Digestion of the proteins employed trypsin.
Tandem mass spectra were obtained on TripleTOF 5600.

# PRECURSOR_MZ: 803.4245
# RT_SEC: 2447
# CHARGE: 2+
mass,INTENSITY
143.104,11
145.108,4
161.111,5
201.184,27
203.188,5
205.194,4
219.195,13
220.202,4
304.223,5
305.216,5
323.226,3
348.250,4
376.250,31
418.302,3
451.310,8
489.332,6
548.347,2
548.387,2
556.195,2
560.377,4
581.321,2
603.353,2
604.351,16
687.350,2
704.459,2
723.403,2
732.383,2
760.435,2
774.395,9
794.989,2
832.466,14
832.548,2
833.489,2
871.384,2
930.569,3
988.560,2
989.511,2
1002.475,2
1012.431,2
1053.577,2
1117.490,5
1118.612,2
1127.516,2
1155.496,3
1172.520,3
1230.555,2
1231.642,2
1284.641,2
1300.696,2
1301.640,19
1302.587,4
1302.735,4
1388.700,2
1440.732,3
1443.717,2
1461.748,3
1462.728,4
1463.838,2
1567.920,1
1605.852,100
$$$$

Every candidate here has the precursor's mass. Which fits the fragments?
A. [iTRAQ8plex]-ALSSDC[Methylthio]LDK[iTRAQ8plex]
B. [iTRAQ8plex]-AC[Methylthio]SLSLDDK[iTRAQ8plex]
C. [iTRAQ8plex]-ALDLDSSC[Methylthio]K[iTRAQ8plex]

Option C, [iTRAQ8plex]-ALDLDSSC[Methylthio]K[iTRAQ8plex].

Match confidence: fairly confident
Labelled peaks: 451.310 y1, 687.350 y3, 1002.475 y6, 1117.490 y7, 376.250 b1, 489.332 b2, 604.351 b3, 832.466 b5, 871.384 y5-H2O, 348.250 a1